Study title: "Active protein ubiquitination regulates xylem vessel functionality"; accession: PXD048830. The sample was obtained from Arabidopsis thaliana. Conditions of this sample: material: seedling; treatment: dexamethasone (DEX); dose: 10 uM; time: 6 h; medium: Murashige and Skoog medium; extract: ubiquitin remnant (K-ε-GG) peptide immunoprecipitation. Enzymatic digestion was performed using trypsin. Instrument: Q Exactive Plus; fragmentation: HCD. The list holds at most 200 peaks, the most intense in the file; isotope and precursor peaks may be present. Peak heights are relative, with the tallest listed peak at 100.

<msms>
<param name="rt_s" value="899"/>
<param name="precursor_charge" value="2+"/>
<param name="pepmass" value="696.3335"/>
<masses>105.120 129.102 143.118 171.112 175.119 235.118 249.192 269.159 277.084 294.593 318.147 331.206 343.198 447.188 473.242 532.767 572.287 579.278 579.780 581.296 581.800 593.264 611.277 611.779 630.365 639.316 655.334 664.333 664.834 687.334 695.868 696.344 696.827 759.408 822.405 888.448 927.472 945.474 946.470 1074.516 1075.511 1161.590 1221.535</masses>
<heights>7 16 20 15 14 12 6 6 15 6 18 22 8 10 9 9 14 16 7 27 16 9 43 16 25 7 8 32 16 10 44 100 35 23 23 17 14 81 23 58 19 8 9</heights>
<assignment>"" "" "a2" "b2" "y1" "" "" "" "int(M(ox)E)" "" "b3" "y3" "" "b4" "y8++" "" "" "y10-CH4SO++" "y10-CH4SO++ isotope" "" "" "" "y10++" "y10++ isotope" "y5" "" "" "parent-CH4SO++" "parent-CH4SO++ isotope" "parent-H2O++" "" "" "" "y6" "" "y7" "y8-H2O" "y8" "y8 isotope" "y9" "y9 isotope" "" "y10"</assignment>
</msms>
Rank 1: GLM(ox)EGEEGK(gg)GVR
ID confidence: 99%
Next best: none found
Modifications: oxidation on M3 and a diglycine remnant of ubiquitin on K9; Error: +1.0 ppm; Intensity explained: 59%; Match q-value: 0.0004